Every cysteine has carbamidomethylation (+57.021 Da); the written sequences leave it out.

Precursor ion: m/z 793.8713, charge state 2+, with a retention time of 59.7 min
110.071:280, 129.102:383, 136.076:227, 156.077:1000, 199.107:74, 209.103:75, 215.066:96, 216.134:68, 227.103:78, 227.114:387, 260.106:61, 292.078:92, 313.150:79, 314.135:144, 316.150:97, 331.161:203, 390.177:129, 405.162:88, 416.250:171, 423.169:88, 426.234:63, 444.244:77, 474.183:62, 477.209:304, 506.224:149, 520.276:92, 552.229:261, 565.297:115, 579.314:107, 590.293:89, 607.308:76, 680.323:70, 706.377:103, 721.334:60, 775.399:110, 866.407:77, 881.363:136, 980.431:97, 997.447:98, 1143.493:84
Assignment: KSDIYVCMISYAH (almost certain)
Elemental formula: C70H107N17O21S2
Calculated mass: 1585.7269 Da
Cleavages seen: 11 of 12
Taxon: Homo sapiens
Observed mass: 1585.728 Da
Fragment matches:
110.071:280 = immonium H, 129.102:383 = none, 136.076:227 = immonium Y, 156.077:1000 = y1, 199.107:74 = b2-17, 209.103:75 = y2-18, 215.066:96 = none, 216.134:68 = b2, 227.103:78 = none, 227.114:387 = y2, 260.106:61 = internal-VC, 292.078:92 = internal-CM, 313.150:79 = b3-18, 314.135:144 = b3-17, 316.150:97 = internal-SDI, 331.161:203 = b3, 390.177:129 = y3, 405.162:88 = internal-CMI, 416.250:171 = a4, 423.169:88 = internal-YVC, 426.234:63 = b4-18, 444.244:77 = b4, 474.183:62 = none, 477.209:304 = y4, 506.224:149 = none, 520.276:92 = none, 552.229:261 = none, 565.297:115 = none, 579.314:107 = a5, 590.293:89 = y5, 607.308:76 = b5, 680.323:70 = none, 706.377:103 = b6, 721.334:60 = y6, 775.399:110 = none, 866.407:77 = b7, 881.363:136 = y7, 980.431:97 = y8, 997.447:98 = b8, 1143.493:84 = y9

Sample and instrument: Sampled organism(s): Homo sapiens. Experimental condition: clinical group: histologically normal; time: adult; material: frontal cortex; extract: basic reversed-phase peptide fractionation; method: basic reversed-phase fractionation, LTQ Orbitrap Elite; fraction: 14. Ions fragmented via HCD.